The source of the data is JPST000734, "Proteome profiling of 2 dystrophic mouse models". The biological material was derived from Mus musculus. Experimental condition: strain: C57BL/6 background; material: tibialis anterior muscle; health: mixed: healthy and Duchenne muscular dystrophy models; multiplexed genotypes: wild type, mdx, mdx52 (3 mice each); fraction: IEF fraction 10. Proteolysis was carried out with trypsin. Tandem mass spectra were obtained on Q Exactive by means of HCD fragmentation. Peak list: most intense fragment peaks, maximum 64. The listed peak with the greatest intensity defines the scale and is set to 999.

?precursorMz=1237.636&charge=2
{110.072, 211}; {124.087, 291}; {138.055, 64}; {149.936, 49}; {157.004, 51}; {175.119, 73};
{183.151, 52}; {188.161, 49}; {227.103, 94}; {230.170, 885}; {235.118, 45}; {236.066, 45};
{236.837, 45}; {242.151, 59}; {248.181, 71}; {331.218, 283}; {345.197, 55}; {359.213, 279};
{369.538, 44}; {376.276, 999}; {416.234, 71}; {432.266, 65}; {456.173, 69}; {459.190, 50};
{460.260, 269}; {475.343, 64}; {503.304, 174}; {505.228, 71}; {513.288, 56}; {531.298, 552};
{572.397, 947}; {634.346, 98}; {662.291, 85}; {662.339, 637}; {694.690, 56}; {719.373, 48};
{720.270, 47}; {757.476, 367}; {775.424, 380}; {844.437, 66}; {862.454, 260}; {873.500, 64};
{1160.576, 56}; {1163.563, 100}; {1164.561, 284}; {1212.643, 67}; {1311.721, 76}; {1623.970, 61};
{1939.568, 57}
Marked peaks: y1 (376.276), y3 (572.397), intact tag (230.170), b4 (662.339), b3 (531.298), b5 (775.424), y6 (757.476), a1 (331.218), b1 (359.213), b2 (460.260), b6 (862.454), a3 (503.304), b8 (1163.563), a4 (634.346), int. PE (227.103), y11 (1311.721), int. PEND (456.173), y10 (1212.643), b6-H2O (844.437), a2 (432.266), y2 (475.343), b3-H2O (513.288)
What it could be:
#1 [+229.1629]-ETAMLSWDVPENDGGAPVK[+229.1629] (0.99)
Mods: a TMT 6/10/11-plex tag on the N-terminus and a TMT 6/10/11-plex tag on K19
Formula: C103[13C]8H174N24[15N]2O35S
Monoisotopic mass: 2473.2565 Da
Share of listed intensity explained: 76%
Bonds covered: 12 of 18
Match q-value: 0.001
Protein match: Titin (Ttn, A2ASS6)
Measured neutral mass: 2473.257 Da